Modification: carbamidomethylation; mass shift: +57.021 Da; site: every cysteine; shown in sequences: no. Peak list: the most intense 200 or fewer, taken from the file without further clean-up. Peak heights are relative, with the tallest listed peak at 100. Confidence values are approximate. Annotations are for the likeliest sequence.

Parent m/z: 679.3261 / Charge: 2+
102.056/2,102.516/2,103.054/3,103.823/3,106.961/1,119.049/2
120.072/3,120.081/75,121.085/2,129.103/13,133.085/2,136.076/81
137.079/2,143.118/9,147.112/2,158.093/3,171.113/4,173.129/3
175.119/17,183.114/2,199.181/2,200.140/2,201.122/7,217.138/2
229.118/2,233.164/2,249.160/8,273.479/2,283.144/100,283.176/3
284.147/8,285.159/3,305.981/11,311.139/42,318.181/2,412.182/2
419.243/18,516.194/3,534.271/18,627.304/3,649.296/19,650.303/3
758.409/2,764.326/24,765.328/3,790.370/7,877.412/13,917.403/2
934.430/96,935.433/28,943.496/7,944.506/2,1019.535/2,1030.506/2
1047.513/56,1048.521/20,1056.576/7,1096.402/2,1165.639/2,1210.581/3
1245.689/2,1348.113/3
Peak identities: imm F = 120.081; imm F M+1 = 121.085; imm Y = 136.076; imm Y M+1 = 137.079; internal IG-28 = 143.118; y1-17 = 158.093; internal IG = 171.113; y1 = 175.119; internal LD-28 = 201.122; internal LD = 229.118; a2 = 283.144; a2 M+1 = 284.147; b2 = 311.139; y3 = 419.243; y4 = 534.271; y5 = 649.296; y5 M+1 = 650.303; y6 = 764.326; y6 M+1 = 765.328; y7 = 877.412; y8-17 = 917.403; y8 = 934.430; y8 M+1 = 935.433; y9 = 1047.513; y9 M+1 = 1048.521; y10 = 1210.581
Match: FYIGLDDDLMR
Assignment confidence: firm
Other candidates: none found
Calculated mass: 1356.6384 Da | Error: -0.5 ppm | Explained intensity: 84% | Bonds covered: 9 of 10 | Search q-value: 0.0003 | Neutral mass: 1356.638 Da | Order not shown by the fragments: L9-M10

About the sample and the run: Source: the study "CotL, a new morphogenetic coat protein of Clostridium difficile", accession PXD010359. Source species: Clostridioides difficile 630. Experimental condition: strain: 630; material: spores; extract: total spore proteins, urea 8 M. The peptides come from proteins digested with trypsin. The peptide ions were fragmented by HCD; the mass spectrometer was Q Exactive HF.